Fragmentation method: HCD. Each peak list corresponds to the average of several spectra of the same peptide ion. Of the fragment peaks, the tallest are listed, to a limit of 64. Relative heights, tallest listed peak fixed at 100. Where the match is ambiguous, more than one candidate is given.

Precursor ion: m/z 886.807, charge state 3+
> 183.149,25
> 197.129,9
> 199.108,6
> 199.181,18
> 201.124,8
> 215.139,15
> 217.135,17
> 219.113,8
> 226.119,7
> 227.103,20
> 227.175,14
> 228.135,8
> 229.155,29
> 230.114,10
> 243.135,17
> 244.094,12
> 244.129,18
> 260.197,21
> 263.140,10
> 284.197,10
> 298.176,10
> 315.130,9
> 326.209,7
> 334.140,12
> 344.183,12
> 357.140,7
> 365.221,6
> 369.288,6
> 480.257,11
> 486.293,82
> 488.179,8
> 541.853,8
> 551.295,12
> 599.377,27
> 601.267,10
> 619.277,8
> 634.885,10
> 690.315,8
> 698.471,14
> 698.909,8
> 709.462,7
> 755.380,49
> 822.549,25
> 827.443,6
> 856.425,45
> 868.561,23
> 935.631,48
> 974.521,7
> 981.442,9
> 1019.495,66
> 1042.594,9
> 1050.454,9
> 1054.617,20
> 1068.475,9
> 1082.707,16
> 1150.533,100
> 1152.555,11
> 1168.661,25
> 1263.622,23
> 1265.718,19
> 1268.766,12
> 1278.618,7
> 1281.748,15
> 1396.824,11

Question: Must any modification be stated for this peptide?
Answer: No reportable modification.

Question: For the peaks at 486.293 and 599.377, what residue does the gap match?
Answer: gap=113.084; residue=leucine or isoleucine (L/I); residue mass=113.084

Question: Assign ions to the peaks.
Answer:
260.197	y2
486.293	y4
599.377	y5
868.561	y8
1054.617	y10
1168.661	y11
1281.748	y12
619.277	b6
690.315	b7
981.442	b9
1068.475	b10
1278.618	b12
357.140	b4-18
488.179	b5-18
601.267	b6-18
1050.454	b10-18
244.094	int(GEG)
298.176	int(SPL)

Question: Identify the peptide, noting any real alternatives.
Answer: SASEMLAQYSPLVLNGEGLVLPELK
Assignment confidence: secure, 99%
Could also be: -